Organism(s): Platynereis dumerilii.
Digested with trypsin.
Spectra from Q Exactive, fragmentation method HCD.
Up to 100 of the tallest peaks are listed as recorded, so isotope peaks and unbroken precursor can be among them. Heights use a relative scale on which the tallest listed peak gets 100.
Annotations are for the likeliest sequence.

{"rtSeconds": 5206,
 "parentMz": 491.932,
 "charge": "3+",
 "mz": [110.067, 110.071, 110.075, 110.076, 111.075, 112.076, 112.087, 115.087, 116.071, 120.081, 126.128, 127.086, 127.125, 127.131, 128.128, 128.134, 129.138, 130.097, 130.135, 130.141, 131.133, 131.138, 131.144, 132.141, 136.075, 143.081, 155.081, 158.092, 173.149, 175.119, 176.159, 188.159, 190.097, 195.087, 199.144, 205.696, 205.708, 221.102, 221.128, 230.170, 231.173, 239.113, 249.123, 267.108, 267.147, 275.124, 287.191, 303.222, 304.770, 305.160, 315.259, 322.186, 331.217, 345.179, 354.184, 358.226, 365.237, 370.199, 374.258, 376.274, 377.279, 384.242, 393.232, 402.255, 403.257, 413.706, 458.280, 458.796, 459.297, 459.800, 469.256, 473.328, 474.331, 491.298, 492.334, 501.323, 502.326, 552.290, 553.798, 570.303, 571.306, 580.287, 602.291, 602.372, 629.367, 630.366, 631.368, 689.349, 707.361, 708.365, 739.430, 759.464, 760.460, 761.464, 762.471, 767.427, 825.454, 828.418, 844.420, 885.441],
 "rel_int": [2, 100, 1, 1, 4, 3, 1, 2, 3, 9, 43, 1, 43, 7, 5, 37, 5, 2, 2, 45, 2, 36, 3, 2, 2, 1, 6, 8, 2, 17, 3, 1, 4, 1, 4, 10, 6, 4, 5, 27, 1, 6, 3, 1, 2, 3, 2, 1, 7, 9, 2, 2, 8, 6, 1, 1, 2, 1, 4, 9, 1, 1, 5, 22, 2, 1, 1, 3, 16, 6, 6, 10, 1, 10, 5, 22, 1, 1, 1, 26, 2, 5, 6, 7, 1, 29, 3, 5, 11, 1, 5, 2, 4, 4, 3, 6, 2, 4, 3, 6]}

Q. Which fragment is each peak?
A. 175.119 is y1+ | 322.186 is y2+ | 469.256 is y3+ | 570.303 is y4+ | 707.361 is y5+ | 354.184 is y5++ | 844.420 is y6+ | 331.217 is b1+ | 402.255 is b2+ | 501.323 is b3+ | 630.366 is b4+ | 767.427 is b5+ | 158.092 is y1-NH3+ | 305.160 is y2-NH3+ | 552.290 is y4-H2O+ | 689.349 is y5-H2O+ | 345.179 is y5-H2O++ | 413.706 is y6-H2O++ | 384.242 is b2-H2O+ | 303.222 is a1+ | 374.258 is a2+ | 473.328 is a3+ | 602.372 is a4+ | 739.430 is a5+ | 221.102 is internal-HT-H2O | 221.128 is internal-TF-CO | 239.113 is internal-HT | 249.123 is internal-TF | 267.108 is internal-EH | 275.124 is internal-HH | 110.071 is immonium H | 112.087 is immonium R-NH3 | 120.081 is immonium F | 230.170 is whole tag | 126.128 is reporter ion | 127.125 is reporter ion | 127.131 is reporter ion | 128.128 is reporter ion | 128.134 is reporter ion | 129.138 is reporter ion | 130.135 is reporter ion | 130.141 is reporter ion | 131.133 is reporter ion | 131.138 is reporter ion | 131.144 is reporter ion | 111.075 is immonium H 13C | 132.141 is reporter ion 13C | 231.173 is whole tag 13C | 403.257 is b2+ 13C | 474.331 is a3+ 13C | 502.326 is b3+ 13C | 571.306 is y4+ 13C | 631.368 is b4+ 13C | 708.365 is y5+ 13C

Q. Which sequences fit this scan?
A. (+229.16)-TAVEHHTFFR - confident, 99%